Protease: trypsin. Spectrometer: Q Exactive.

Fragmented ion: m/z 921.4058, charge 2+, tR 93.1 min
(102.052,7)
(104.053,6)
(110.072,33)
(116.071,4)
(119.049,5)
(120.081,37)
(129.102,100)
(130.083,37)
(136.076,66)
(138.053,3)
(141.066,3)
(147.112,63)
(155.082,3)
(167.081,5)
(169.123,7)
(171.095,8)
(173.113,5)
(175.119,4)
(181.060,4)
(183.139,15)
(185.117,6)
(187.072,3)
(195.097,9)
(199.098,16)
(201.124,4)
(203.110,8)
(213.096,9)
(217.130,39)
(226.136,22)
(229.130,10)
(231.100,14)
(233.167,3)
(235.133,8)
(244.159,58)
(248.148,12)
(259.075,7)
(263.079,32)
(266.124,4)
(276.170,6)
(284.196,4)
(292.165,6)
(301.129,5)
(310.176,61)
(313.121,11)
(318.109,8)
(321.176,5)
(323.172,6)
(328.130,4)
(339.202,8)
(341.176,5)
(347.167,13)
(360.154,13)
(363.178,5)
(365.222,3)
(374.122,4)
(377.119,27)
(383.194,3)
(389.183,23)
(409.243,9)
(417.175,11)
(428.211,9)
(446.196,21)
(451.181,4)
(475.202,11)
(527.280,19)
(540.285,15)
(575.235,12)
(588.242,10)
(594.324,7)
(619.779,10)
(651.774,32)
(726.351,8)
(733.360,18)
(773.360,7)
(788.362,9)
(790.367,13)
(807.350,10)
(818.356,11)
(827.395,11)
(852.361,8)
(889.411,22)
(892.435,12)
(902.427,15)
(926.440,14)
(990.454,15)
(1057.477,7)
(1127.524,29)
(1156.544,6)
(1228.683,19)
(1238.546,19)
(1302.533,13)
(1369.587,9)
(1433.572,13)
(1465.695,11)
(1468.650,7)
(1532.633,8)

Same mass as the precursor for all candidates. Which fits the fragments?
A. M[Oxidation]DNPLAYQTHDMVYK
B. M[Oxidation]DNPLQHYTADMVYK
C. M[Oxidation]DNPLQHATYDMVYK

Chosen: B (M[Oxidation]DNPLQHYTADMVYK).

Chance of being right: 90%
Peak annotations: 104.053: imm M, 110.072: imm H, 129.102: y1-H2O, 136.076: imm Y, 147.112: y1, 292.165: y2-H2O, 310.176: y2, 318.109: int ADM, 339.202: int PLQ, 377.119: b3, 409.243: y3, 451.181: int YTAD, 540.285: y4, 619.779: y10-NH3²⁺, 651.774: b11²⁺, 726.351: y6, 733.360: y12²⁺, 788.362: b7-CH4SO, 790.367: y13²⁺, 827.395: y7, 852.361: b7, 889.411: parent-CH4SO²⁺, 990.454: y8, 1127.524: y9, 1238.546: y10-NH3, 1302.533: b11, 1369.587: b12-CH4SO, 1433.572: b12, 1465.695: y12, 1468.650: b13-CH4SO, 1532.633: b13